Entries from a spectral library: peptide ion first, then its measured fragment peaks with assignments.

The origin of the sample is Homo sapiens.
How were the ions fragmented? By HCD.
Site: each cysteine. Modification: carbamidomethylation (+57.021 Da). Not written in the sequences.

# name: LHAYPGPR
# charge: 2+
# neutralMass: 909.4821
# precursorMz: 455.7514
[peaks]
  (110.072,916) (imm H)
  (116.071,86)
  (129.104,153)
  (130.087,73)
  (136.076,54) (imm Y)
  (138.067,56)
  (143.083,129)
  (145.062,31)
  (147.114,112)
  (159.102,26)
  (161.093,194)
  (166.062,168)
  (175.120,129) (y1)
  (178.135,99)
  (189.088,92)
  (206.130,52)
  (209.105,169) (internal-HA)
  (212.141,30)
  (222.125,74)
  (223.158,356) (a2)
  (234.125,191) (b4-H2O 2+)
  (234.147,101)
  (247.121,55)
  (249.136,63)
  (250.119,101)
  (251.152,827) (b2)
  (255.147,103) (y2-NH3)
  (269.162,28)
  (270.159,91)
  (272.174,55) (y2)
  (286.154,76)
  (295.013,27)
  (310.142,58)
  (314.146,27)
  (321.159,86)
  (322.191,184) (b3)
  (329.193,66) (y3)
  (333.214,48)
  (346.225,46)
  (354.159,25)
  (399.210,451) (y7 2+)
  (409.223,205) (y4-NH3)
  (411.246,53)
  (422.218,69)
  (424.233,200)
  (426.249,573) (y4)
  (436.233,30)
  (438.230,113)
  (440.222,27)
  (446.749,77) (prec-H2O 2+)
  (447.759,97)
  (452.230,27)
  (465.956,100)
  (482.312,49)
  (533.295,66)
  (540.293,59)
  (564.320,117)
  (589.314,351) (y5)
  (642.349,152)
  (646.382,86)
  (653.378,73)
  (660.352,1000) (y6)
  (755.434,137)
  (797.410,27) (y7)
Probability correct: 99%

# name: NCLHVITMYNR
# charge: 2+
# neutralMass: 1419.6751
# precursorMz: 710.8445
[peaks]
  (101.072,76)
  (110.072,535) (imm H)
  (120.081,74)
  (132.077,234)
  (136.076,112) (imm Y)
  (144.080,53)
  (147.113,83)
  (173.129,222)
  (175.119,249) (y1)
  (201.124,253)
  (209.140,79) (internal-HV-CO)
  (221.594,50)
  (231.061,110)
  (231.098,129)
  (237.133,71) (internal-HV)
  (251.151,77) (internal-LH)
  (256.557,58)
  (275.081,617) (b2)
  (297.156,86)
  (302.133,120)
  (315.543,57)
  (330.129,209)
  (388.165,270) (b3)
  (399.151,749)
  (417.162,239)
  (417.414,68)
  (497.230,119) (a4)
  (508.196,70) (b4-NH3)
  (512.233,92)
  (517.267,391) (y8 2+)
  (525.228,449) (b4)
  (577.781,69)
  (583.261,103) (y4)
  (619.286,62)
  (624.296,222) (b5)
  (662.846,558)
  (684.309,425) (y5)
  (702.334,246) (prec-NH3 2+)
  (797.395,1000) (y6)
  (871.539,66)
  (896.465,871) (y7)
  (1033.522,672) (y8)
  (1146.601,100) (y9)
  (1334.463,69)
  (1460.651,67)
Probability correct: 99%

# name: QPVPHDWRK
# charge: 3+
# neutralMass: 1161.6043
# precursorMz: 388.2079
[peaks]
  (110.066,21)
  (110.071,262) (imm H)
  (129.054,62)
  (129.102,187) (y1-H2O)
  (130.085,27) (y1-NH3)
  (136.076,38)
  (139.255,23)
  (147.065,58)
  (147.113,38) (y1)
  (160.694,28)
  (167.056,31)
  (169.133,40) (internal-PV-CO)
  (175.118,43)
  (180.113,33)
  (181.097,140)
  (187.700,28)
  (189.950,26)
  (197.128,30) (internal-PV)
  (209.092,200) (b2-NH3)
  (213.992,31)
  (223.062,32)
  (235.118,84) (internal-PH)
  (245.149,62) (y3 2+)
  (257.150,195)
  (271.146,75) (b5-H2O 2+)
  (284.009,370)
  (289.163,46)
  (299.062,33)
  (307.176,130) (b3-H2O)
  (309.850,41)
  (313.024,400)
  (325.834,39)
  (328.661,50) (b6-H2O 2+)
  (339.505,240)
  (340.171,39)
  (342.665,35)
  (346.848,35)
  (350.146,46) (internal-PHD)
  (355.672,77)
  (361.198,187)
  (370.998,46)
  (371.190,370) (y5 2+)
  (376.186,61)
  (376.533,136)
  (382.204,680) (prec-H2O 3+)
  (404.228,212) (b4-H2O)
  (410.714,69) (y6-H2O 2+)
  (419.718,1000) (y6 2+)
  (469.252,131) (y7 2+)
  (476.223,51)
  (489.291,378) (y3)
  (508.758,47) (b8 2+)
  (509.259,49) (b8 2+ M+1)
  (586.308,41) (y4-H2O)
  (604.318,351) (y4)
  (657.306,52)
  (660.381,55)
  (741.377,48) (y5)
  (877.622,42)
  (1042.214,46)
Probability correct: 99%